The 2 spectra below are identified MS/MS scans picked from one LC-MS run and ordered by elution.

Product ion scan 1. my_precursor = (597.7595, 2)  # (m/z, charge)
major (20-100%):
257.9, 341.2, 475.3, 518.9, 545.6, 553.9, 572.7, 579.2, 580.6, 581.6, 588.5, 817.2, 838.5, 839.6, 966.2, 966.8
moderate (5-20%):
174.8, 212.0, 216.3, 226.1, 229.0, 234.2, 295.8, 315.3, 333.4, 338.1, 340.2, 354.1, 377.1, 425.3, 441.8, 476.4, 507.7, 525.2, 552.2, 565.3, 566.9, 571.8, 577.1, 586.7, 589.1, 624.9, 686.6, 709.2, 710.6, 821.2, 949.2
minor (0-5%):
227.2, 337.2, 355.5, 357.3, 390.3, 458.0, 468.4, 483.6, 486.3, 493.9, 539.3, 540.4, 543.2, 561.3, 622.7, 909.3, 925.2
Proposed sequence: NNQESDC[+71.0371]VSK
Certainty: probable
Marked peaks:
mz,ion
966.2,y8
588.5,precursor-H2O 2+
838.5,y7
234.2,y2
340.2,b3-NH3
229.0,b2
333.4,y3
709.2,y6
315.3,y3-H2O
212.0,b2-NH3
821.2,y7-NH3
486.3,b4
357.3,b3
468.4,b4-H2O

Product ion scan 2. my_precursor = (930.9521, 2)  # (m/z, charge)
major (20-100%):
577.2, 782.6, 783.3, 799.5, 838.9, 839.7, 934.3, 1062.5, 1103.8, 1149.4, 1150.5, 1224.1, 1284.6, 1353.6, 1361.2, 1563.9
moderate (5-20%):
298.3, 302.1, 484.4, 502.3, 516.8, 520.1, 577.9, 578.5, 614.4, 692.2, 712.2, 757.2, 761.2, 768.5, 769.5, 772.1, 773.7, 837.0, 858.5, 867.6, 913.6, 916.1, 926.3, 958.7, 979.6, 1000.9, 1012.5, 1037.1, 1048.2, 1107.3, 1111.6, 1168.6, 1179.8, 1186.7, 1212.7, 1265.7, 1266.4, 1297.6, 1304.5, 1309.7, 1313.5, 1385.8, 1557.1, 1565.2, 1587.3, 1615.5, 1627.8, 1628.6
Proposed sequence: SPLPLGFSPVC[+71.0371]DPMDSK
Certainty: probable
Marked peaks:
mz,ion
782.6,y14 2+
1062.5,y9
577.2,y5
838.9,y15 2+
1353.6,y12
1149.4,y10
1563.9,y14
799.5,b8
1284.6,b12
1627.8,b15
692.2,y6
298.3,b3
712.2,b7

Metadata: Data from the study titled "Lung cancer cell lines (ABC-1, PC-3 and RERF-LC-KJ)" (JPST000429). The sample comes from Homo sapiens. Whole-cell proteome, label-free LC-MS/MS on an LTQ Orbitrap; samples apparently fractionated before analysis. Conditions of this sample: strain: ABC-1; material: cells; health: lung adenocarcinoma. The proteins were cleaved with trypsin. The fragmentation method was CID, and the measurements were made on LTQ Orbitrap. Expect fragment mass errors of up to 0.5 m/z.